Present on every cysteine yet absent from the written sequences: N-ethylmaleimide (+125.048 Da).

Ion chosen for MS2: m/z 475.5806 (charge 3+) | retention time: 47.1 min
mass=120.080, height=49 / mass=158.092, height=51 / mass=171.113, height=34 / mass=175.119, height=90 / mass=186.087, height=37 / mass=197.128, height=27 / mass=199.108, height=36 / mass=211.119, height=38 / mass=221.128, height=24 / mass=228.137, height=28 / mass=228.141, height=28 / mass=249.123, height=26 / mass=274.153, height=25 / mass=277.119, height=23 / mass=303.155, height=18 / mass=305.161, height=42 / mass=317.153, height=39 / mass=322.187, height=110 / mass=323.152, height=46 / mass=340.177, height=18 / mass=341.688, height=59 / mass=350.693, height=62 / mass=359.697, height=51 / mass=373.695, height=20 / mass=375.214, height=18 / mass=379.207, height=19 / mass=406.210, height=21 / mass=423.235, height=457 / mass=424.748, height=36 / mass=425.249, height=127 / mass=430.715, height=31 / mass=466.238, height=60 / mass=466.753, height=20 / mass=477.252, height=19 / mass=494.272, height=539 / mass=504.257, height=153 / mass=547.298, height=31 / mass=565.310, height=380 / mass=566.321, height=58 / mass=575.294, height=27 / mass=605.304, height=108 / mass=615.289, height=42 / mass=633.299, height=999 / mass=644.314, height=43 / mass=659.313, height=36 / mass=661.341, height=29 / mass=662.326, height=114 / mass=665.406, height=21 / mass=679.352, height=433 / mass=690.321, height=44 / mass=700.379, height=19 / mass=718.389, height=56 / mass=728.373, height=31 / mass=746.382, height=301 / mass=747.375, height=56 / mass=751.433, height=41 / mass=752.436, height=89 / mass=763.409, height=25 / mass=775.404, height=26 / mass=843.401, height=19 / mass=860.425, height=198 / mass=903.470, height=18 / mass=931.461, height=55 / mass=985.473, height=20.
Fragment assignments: {"y1 +R": 175.119, "y2 +F": 322.187, "y3 +T": 423.235, "y4 +A": 494.272, "y5 +A": 565.310, "y6 +N": 679.352, "y6++": 340.177, "b3 +ARF": 375.214, "b4 +E": 504.257, "b5 +E": 633.299, "b5++": 317.153, "b6 +I": 746.382, "b6++": 373.695, "b7 +N": 860.425, "b7++": 430.715, "b8 +A": 931.461, "b8++": 466.238, "y1-NH3": 158.092, "y2-NH3": 305.161, "y3-NH3": 406.210, "y5-H2O": 547.298, "y5-H2O++": 274.153, "y6-H2O": 661.341, "y6-NH3": 662.326, "y7-NH3": 775.404, "y8-H2O": 903.470, "b2-NH3": 211.119, "b5-H2O": 615.289, "b6-H2O": 728.373, "b7-NH3": 843.401, "b9-NH3": 985.473, "a5": 605.304, "a6": 718.389, "internal NA": 186.087, "internal TF-CO": 221.128, "internal TF": 249.123, "internal FE": 277.119, "imm. F": 120.080}
Sequence: ARFEEINAATFR
Posterior probability: 99%
Mods: none
Formula: C63H97N19O19
Theoretical neutral mass: 1423.7208 Da
Intensity explained: 82%
Backbone bonds with an ion: 9 of 11
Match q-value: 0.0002
Neutral mass: 1423.720 Da

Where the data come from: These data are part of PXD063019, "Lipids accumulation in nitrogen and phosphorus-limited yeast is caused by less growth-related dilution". Species listed for the study: Yarrowia lipolytica and Rhodotorula toruloides. Experimental condition: strain: IFO0880; material: cells; method: label-free data-dependent acquisition, Orbitrap Fusion Lumos. The digestion used trypsin. How were the ions fragmented? By HCD.